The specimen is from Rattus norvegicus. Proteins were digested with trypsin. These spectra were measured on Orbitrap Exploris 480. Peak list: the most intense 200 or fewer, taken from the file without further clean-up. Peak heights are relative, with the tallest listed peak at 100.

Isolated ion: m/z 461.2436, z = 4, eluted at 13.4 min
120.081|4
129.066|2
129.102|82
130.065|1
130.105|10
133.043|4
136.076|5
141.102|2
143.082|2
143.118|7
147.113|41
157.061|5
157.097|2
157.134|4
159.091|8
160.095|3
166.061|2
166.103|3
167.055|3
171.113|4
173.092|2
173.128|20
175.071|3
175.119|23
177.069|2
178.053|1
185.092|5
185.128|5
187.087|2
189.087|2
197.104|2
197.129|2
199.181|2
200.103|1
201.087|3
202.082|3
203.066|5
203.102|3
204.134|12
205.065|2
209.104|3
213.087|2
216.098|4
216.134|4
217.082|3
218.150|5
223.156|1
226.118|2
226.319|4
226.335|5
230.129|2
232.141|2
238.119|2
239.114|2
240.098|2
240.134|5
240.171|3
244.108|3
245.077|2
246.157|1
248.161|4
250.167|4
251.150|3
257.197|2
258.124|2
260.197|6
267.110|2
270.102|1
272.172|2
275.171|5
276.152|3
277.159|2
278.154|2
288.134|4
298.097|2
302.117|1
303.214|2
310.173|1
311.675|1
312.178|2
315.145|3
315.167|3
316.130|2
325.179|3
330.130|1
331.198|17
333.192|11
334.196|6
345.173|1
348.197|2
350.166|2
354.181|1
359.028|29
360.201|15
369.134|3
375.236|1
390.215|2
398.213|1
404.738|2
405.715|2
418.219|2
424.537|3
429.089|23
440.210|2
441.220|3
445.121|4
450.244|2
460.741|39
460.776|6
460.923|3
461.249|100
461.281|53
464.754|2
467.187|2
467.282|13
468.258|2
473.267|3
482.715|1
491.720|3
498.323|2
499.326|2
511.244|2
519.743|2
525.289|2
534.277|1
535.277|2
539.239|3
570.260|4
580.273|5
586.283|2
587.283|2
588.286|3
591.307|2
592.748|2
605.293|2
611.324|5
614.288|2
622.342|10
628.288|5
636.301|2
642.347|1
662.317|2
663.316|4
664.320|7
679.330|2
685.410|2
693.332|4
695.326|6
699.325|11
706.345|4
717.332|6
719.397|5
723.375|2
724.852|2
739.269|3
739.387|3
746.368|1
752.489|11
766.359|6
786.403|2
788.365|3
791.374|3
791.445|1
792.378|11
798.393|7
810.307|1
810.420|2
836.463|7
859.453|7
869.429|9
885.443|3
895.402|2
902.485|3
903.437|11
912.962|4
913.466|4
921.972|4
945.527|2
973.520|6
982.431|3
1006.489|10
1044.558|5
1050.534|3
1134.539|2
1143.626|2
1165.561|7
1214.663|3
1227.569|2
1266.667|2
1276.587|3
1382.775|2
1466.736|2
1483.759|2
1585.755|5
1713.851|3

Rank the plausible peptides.
KKHEEAIHAVAC[Carbamidomethyl]HPSK (0.99)

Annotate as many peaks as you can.
129.102 is b2^2 | 133.043 is Imm-C(cam) | 147.113 is y1 | 157.097 is y3-H2O^2 | 166.103 is y3^2 | 216.134 is y2-H2O | 226.118 is y4-NH3^2 | 240.171 is b2-NH3 | 257.197 is b2 | 325.179 is b8^3 | 330.130 is internal EEA | 331.198 is y3 | 350.166 is y6^2 | 369.134 is internal AC[Carbamidomethyl]H | 450.244 is y4-H2O | 467.187 is internal HEEA | 468.258 is y4 | 628.288 is y5 | 699.325 is y6 | 723.375 is b6 | 724.852 is y13^2 | 798.393 is y7 | 836.463 is b7 | 869.429 is y8 | 945.527 is a8 | 973.520 is b8 | 1006.489 is y9 | 1044.558 is b9 | 1143.626 is b10 | 1214.663 is b11 | 1585.755 is y14 | 1713.851 is y15
Probably mixed in: SLSDSESDDSKSK, charge 3, m/z 462.21; its peaks: 679.330 is y6 | 766.359 is y7 | 895.402 is y8 | 982.431 is y9